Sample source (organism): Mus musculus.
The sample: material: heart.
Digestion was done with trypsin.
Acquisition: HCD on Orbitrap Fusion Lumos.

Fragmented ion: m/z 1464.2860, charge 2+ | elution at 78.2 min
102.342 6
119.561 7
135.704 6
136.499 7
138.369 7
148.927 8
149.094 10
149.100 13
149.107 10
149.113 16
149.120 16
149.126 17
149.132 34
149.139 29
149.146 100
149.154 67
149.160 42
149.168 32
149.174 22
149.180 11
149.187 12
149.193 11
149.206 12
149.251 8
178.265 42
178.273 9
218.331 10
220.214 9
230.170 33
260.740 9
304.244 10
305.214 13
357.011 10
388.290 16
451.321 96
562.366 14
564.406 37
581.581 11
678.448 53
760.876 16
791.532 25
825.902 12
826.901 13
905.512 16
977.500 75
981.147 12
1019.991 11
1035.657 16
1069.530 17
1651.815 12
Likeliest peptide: (tmtpro)-TREGNDLYHEMIESGVINLK(tmtpro) as its M+1 isotope [90%]
Chemical formula: C115[13C]14H210N30[15N]4O40S
Calculated monoisotopic mass: 2925.5515 Da
Matched intensity: 30%
Bonds covered: 7 of 19
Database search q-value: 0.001
Source protein: ATP synthase F(1) complex catalytic subunit beta, mitochondrial (Atp5f1b, P56480)
Protein positions: 240-259
Precursor neutral mass: 2926.557 Da (M+1 peak)
Stretches of unproven order: T1-R2, E3-D6, L7-M11, I12-V16
Peaks accounted for:
m/z 451.321: y(1)
m/z 564.406: y(2)
m/z 678.448: y(3)
m/z 791.532: y(4)
m/z 562.366: b(2)
m/z 977.500: b(6)
m/z 825.902: b(11)^2
m/z 305.214: intact tag